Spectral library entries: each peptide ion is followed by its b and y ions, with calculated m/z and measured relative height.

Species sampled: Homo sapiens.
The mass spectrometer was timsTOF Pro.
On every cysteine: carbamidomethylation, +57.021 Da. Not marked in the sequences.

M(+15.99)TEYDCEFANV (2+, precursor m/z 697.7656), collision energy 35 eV
232.1292 87 y(2)+
378.1329 100 b(3)+
541.1963 43 b(4)+
579.2773 86 y(5)+
656.2232 75 b(5)+
816.2538 80 b(6)+
854.3349 71 y(7)+
945.2964 73 b(7)+
1163.4020 57 b(9)+

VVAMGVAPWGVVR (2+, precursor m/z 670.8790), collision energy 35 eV
270.1812 54 b(3)+
401.2217 31 b(4)+
430.2773 54 y(4)+
458.2432 47 b(5)+
557.3116 35 b(6)+
616.3566 59 y(5)+
628.3487 28 b(7)+
713.4093 55 y(6)+
784.4464 100 y(7)+
883.5148 22 y(8)+
940.5363 100 y(9)+
1071.5768 64 y(10)+
1142.6139 56 y(11)+
1241.6824 50 y(12)+

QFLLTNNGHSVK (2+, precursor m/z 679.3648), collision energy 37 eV
276.1343 54 b(2)+
389.2183 100 b(3)+
641.3365 51 y(6)+
755.3795 35 y(7)+
856.4272 30 y(8)+
969.5112 27 y(9)+
1082.5953 33 y(10)+

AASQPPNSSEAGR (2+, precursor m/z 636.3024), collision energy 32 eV
358.1721 24 b(4)+
432.2201 15 y(4)+
519.2521 25 y(5)+
606.2842 17 y(6)+
720.3271 18 y(7)+
817.3799 31 y(8)+
914.4326 100 y(9)+
1129.5232 24 y(11)+

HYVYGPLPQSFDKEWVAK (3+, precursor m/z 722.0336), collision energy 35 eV
301.1295 25 b(2)+
317.2183 30 y(3)+
359.1714 22 b(6)++
400.1979 38 b(3)+
503.2976 19 y(4)+
555.2849 21 y(9)++
563.2612 15 b(4)+
619.3142 24 y(10)++
620.2827 100 b(5)+
632.3402 33 y(5)+
667.8406 55 y(11)++
717.3355 12 b(6)+
760.4352 23 y(6)+
772.9090 26 y(13)++
801.4197 19 y(14)++
830.4196 33 b(7)+
831.4016 30 b(14)++
875.4622 17 y(7)+
882.9514 22 y(15)++
924.4412 18 b(15)++
932.4856 22 y(16)++
1014.0173 26 y(17)++
1022.5306 28 y(8)+
1055.5309 21 b(9)+
1109.5626 15 y(9)+
1142.5629 19 b(10)+
1237.6212 28 y(10)+
1334.6740 17 y(11)+
1447.7579 5 y(12)+

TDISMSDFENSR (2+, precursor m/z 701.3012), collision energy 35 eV
217.0819 21 b(2)+
262.1510 12 y(2)+
330.1660 20 b(3)+
376.1939 9 y(3)+
417.1980 23 b(4)+
505.2365 23 y(4)+
548.2385 16 b(5)+
635.2705 11 b(6)+
652.3049 33 y(5)+
750.2974 12 b(7)+
767.3318 30 y(6)+
854.3639 100 y(7)+
985.4044 35 y(8)+
1072.4364 68 y(9)+
1185.5205 15 y(10)+
1300.5474 8 y(11)+

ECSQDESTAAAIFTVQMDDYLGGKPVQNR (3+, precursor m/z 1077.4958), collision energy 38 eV
505.1711 9 b(4)+
566.3171 21 y(10)++
613.3416 100 y(5)+
749.2407 58 b(6)+
1076.5464 55 y(19)++
1147.5835 48 y(21)++
1150.4318 40 b(11)+
1241.6234 43 y(23)++

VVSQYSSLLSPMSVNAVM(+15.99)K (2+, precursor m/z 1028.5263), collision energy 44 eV
414.2347 44 b(4)+
464.2537 61 y(4)+
577.2980 45 b(5)+
578.2966 100 y(5)+
664.3301 19 b(6)+
677.3651 49 y(6)+
764.3971 33 y(7)+
864.4462 36 b(8)+
977.5302 42 b(9)+
992.4904 64 y(9)+
1064.5623 24 b(10)+
1079.5223 55 y(10)+
1192.6064 36 y(11)+
1392.7225 29 y(13)+
1479.7545 49 y(14)+

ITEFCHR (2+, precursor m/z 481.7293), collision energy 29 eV
312.1779 4 y(2)+
344.1816 4 b(3)+
472.2085 25 y(3)+
491.2500 5 b(4)+
619.2769 71 y(4)+
651.2807 9 b(5)+
748.3195 100 y(5)+
788.3396 5 b(6)+
849.3672 84 y(6)+

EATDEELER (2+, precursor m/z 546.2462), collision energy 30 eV
417.2456 56 y(3)+
546.2882 96 y(4)+
675.3308 100 y(5)+
790.3577 82 y(6)+
891.4054 39 y(7)+

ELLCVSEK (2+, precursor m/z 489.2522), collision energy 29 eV
276.1554 68 y(2)+
356.2180 52 b(3)+
363.1874 100 y(3)+
462.2558 51 y(4)+
622.2865 83 y(5)+
735.3705 87 y(6)+

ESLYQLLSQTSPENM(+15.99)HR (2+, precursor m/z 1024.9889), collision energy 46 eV
493.2293 96 b(4)+
734.3719 76 b(6)+
799.3516 37 y(6)+
847.4560 64 b(7)+
934.4880 100 b(8)+
987.4313 18 y(8)+
1115.4899 45 y(9)+
1202.5219 65 y(10)+
1315.6060 55 y(11)+
1556.7485 39 y(13)+

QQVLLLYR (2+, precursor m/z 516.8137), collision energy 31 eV
257.1244 46 b(2)+
338.1823 62 y(2)+
451.2664 24 y(3)+
564.3504 100 y(4)+
677.4344 54 y(5)+
776.5029 25 y(6)+
904.5615 17 y(7)+

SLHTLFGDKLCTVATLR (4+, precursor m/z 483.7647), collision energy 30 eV
288.2030 26 y(2)+
338.1823 28 b(3)+
389.2507 35 y(3)+
439.2299 36 b(4)+
460.2878 100 y(4)+
552.3140 21 b(5)+
559.3562 22 y(5)+
588.8239 35 y(10)++
660.4039 19 y(6)+
756.4039 22 b(7)+
820.4346 14 y(7)+
871.4308 33 b(8)+
933.5186 19 y(8)+
999.5258 17 b(9)+
1061.6135 10 y(9)+
1176.6405 24 y(10)+